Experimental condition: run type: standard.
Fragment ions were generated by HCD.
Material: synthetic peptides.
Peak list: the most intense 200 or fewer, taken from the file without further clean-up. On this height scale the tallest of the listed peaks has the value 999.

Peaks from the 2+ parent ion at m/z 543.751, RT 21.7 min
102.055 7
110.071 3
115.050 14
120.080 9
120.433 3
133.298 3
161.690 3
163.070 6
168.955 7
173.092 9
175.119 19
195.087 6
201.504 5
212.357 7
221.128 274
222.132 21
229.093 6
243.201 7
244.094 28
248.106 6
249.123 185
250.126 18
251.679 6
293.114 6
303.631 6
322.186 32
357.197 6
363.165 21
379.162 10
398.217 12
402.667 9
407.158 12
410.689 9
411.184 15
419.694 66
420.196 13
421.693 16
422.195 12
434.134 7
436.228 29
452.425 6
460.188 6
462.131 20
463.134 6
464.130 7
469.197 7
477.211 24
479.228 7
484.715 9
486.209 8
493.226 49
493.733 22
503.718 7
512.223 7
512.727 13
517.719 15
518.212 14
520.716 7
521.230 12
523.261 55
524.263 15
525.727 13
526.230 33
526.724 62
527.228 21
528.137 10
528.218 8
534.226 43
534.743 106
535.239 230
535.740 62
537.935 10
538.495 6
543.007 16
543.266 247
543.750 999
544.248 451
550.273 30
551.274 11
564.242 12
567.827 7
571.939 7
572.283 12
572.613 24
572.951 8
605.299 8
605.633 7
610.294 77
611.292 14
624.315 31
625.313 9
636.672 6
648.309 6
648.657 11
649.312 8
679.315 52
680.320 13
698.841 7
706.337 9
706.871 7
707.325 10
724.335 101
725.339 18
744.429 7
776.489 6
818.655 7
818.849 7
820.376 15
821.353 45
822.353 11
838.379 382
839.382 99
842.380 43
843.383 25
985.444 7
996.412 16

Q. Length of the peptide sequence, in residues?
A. The peptide has 9 residues.

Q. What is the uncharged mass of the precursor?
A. 1085.487 Da = 2 × (m/z − 1.00728).

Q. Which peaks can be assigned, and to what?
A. {"175.119": "y_1", "322.186": "y_2", "436.228": "y_3", "523.261": "y_4", "610.294": "y_5", "724.335": "y_6", "838.379": "y_7", "419.694": "y_7^2", "985.444": "y_8", "493.226": "y_8^2", "249.123": "b_2", "363.165": "b_3", "477.211": "b_4", "564.242": "b_5", "820.376": "y_7-18", "821.353": "y_7-17", "410.689": "y_7-18^2", "411.184": "y_7-17^2", "484.715": "y_8-17^2", "460.188": "b_4-17", "221.128": "a_2", "534.743": "precursor-18^2", "535.239": "precursor-17^2", "543.750": "precursor^2", "229.093": "int. NN", "120.080": "imm(F)", "222.132": "a_2+i", "250.126": "b_2+i", "420.196": "y_7^2+i", "524.263": "y_4+i", "535.740": "precursor-17^2+i", "544.248": "precursor^2+i", "725.339": "y_6+i", "822.353": "y_7-17+i", "839.382": "y_7+i"}

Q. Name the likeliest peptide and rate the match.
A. TFNNSSNFR [near certain]